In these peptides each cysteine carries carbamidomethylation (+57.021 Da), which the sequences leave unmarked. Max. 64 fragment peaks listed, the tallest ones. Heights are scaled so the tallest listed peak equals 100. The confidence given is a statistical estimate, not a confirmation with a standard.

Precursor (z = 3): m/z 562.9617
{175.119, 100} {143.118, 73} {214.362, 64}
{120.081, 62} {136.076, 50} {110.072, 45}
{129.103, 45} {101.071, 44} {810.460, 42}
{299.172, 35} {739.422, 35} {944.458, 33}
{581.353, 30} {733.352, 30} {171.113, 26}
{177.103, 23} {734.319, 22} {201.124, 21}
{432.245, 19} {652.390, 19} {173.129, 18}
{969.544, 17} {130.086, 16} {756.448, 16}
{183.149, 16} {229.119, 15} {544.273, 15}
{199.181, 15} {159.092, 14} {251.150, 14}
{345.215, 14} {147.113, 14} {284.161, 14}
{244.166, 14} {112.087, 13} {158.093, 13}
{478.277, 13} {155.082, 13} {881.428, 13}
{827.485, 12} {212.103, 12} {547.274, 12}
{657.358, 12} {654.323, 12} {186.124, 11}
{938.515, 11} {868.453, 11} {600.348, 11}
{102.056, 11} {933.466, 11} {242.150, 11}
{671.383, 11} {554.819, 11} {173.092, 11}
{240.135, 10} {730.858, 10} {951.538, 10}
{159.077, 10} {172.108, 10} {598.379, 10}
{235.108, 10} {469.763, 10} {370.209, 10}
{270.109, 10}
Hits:
* GQKETLPSIWDSPTK [very likely, 90%]
Mods: none
Elemental formula: C75H119N19O25
Precursor error: +0.5 ppm
Explained intensity: 20%
Measured neutral mass: 1685.863 Da
Order not shown by the fragments: G1-T5, S8-I9, P13-T14
Assigned peaks:
{175.119, 100}[none] {143.118, 73}[none] {214.362, 64}[none]
{120.081, 62}[none] {136.076, 50}[none] {110.072, 45}[none]
{129.103, 45}[y1-H2O] {101.071, 44}[Imm-Q] {810.460, 42}[none]
{299.172, 35}[none] {739.422, 35}[none] {944.458, 33}[none]
{581.353, 30}[none] {733.352, 30}[y6] {171.113, 26}[none]
{177.103, 23}[none] {734.319, 22}[none] {201.124, 21}[none]
{432.245, 19}[y4] {652.390, 19}[none] {173.129, 18}[none]
{969.544, 17}[none] {130.086, 16}[y1-NH3] {756.448, 16}[none]
{183.149, 16}[none] {229.119, 15}[none] {544.273, 15}[b5]
{199.181, 15}[none] {159.092, 14}[Imm-W] {251.150, 14}[none]
{345.215, 14}[y3] {147.113, 14}[y1] {284.161, 14}[none]
{244.166, 14}[none] {112.087, 13}[none] {158.093, 13}[a2]
{478.277, 13}[none] {155.082, 13}[none] {881.428, 13}[none]
{827.485, 12}[none] {212.103, 12}[none] {547.274, 12}[y5]
{657.358, 12}[b6] {654.323, 12}[none] {186.124, 11}[none]
{938.515, 11}[none] {868.453, 11}[none] {600.348, 11}[none]
{102.056, 11}[Imm-E] {933.466, 11}[y8] {242.150, 11}[none]
{671.383, 11}[none] {554.819, 11}[none] {173.092, 11}[none]
{240.135, 10}[none] {730.858, 10}[none] {951.538, 10}[none]
{159.077, 10}[none] {172.108, 10}[none] {598.379, 10}[none]
{235.108, 10}[none] {469.763, 10}[none] {370.209, 10}[none]
{270.109, 10}[none]

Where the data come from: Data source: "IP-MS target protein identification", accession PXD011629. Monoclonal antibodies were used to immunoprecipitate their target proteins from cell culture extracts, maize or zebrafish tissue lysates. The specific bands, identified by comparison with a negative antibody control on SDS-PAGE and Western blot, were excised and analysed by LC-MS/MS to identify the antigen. Experimental condition: material: SDS-PAGE gel band of immunoprecipitate; treatment: immunoprecipitation with monoclonal antibody; extract: antibody pull-down, in-gel digest. The proteins had been digested by trypsin. Ions fragmented via HCD.